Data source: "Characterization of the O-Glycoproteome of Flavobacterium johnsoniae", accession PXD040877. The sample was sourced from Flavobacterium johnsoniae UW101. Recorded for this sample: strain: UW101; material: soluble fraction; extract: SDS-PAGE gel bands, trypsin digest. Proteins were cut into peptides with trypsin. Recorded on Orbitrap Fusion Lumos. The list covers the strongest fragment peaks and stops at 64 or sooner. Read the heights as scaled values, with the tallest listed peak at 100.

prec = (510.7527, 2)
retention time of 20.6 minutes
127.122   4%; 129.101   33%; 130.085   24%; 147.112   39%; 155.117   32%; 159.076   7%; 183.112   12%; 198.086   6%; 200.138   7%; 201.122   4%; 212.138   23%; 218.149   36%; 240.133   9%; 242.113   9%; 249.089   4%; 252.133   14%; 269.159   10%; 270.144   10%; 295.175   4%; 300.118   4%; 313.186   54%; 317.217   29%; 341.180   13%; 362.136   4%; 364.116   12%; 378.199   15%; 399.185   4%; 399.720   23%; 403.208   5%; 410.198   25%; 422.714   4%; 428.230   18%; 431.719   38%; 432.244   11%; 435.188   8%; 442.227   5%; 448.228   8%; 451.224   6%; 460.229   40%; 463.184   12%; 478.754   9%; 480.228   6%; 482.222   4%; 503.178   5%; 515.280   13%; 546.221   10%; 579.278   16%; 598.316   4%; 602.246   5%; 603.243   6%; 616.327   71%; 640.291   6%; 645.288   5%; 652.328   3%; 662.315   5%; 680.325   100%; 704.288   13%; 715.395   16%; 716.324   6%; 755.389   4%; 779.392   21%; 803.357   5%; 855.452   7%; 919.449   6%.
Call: TGT[Dehydrated]VTM[Oxidation]DVAK (probable, 85%)
Modifications: dehydration on T3 and oxidation on M6
Chemical formula: C42H73N11O16S
Calculated monoisotopic mass: 1019.4957 Da
Mass error: -4.8 ppm
Bonds covered: 9 of 9
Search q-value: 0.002
Protein: Large ribosomal subunit protein uL1 (rplA, A5FIJ0)
Residues: 142-151
Organism: Flavobacterium johnsoniae
Measured neutral mass: 1019.491 Da
Peak assignments:
y6: 680.325
y6-CH4SO: 616.327
a4: 313.186
y9++: 460.229
y1: 147.112
y8++: 431.719
y2: 218.149
y1-H2O: 129.101
T[Dehydrated]V-CO internal: 155.117
y3: 317.217
y1-NH3: 130.085
y8-CH4SO++: 399.720
y7: 779.392
y9-CH4SO++: 428.230
y5: 579.278
y7-CH4SO: 715.395
b7: 704.288
y5-CH4SO: 515.280
b4: 341.180
VTM[Oxidation]D internal: 463.184
TM[Oxidation]D internal: 364.116
T[Dehydrated]V internal: 183.112
y4: 432.244
prec-CH4SO++: 478.754
b3: 242.113
GT[Dehydrated]V internal: 240.133
y9-CH4SO: 855.452
y2-H2O: 200.138
b2: 159.076
y9: 919.449
y9-H2O++: 451.224
b7-CH4SO: 640.291
y6-H2O: 662.315
b5: 442.227
b8: 803.357
M[Oxidation]DV internal: 362.136
TM[Oxidation] internal: 249.089
y2-NH3: 201.122
y8-H2O++: 422.714